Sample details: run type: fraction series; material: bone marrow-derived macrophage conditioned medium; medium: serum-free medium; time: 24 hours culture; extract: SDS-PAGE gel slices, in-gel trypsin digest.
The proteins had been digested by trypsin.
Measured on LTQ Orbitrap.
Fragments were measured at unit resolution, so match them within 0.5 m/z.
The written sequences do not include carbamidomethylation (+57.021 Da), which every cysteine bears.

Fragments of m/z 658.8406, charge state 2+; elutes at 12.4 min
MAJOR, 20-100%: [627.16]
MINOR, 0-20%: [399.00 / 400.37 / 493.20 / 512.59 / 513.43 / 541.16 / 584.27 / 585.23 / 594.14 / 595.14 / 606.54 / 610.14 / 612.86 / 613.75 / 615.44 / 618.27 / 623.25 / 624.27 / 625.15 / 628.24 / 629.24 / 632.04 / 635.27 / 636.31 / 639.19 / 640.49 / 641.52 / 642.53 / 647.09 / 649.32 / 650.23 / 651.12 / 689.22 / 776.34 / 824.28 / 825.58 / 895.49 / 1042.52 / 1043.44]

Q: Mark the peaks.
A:
610.14	b7-18
623.25	y12^2
824.28	b9
895.49	b10
1042.52	b11
1043.44	b11 isotope

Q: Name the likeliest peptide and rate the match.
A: ARGQGASPVAM(+15.99)QK [99%]

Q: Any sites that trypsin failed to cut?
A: 1 missed: after R2.

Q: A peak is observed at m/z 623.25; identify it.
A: The ion y12^2 gives the peak at m/z 623.25; it corresponds to the last 12 residues (RGQGASPVAMQK), charge 2+.